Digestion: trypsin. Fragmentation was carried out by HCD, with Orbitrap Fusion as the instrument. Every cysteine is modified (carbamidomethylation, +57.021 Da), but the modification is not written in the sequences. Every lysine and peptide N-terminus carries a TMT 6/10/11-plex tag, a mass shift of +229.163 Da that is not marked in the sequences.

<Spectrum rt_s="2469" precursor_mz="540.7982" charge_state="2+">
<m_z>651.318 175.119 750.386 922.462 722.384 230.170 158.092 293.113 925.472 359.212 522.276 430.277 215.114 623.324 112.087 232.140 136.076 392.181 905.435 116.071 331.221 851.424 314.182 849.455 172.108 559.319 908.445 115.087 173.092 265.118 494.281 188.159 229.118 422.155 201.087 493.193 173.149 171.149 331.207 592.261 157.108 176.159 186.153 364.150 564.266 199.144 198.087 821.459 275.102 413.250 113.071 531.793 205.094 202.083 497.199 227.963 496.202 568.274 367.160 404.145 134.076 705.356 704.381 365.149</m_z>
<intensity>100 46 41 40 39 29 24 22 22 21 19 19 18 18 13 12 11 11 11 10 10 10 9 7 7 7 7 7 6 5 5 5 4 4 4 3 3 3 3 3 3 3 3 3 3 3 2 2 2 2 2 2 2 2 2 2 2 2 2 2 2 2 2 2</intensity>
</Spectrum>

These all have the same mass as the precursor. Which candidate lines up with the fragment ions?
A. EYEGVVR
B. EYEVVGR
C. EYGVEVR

Option B. Matched ions (b and y): 7 for A, 11 for B and 5 for C.

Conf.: confident
Assignments:
651.32 → b3
175.12 → y1
750.39 → b4
722.38 → y6
230.17 → intact tag
158.09 → y1-NH3
293.11 → YE internal
359.21 → b1
522.28 → b2
430.28 → y4
215.11 → y2-NH3
623.32 → a3
112.09 → Imm-R-NH3
232.14 → y2
136.08 → Imm-Y
392.18 → YEV internal
331.22 → a1
314.18 → y3-NH3
849.46 → b5
559.32 → y5
265.12 → YE-CO internal
494.28 → a2
229.12 → EV internal
171.15 → VV-CO internal
331.21 → y3
157.11 → y1-H2O
199.14 → VV internal
821.46 → a5
275.10 → YE-H2O internal
413.25 → y4-NH3
531.79 → prec-H2O^2
705.36 → y6-NH3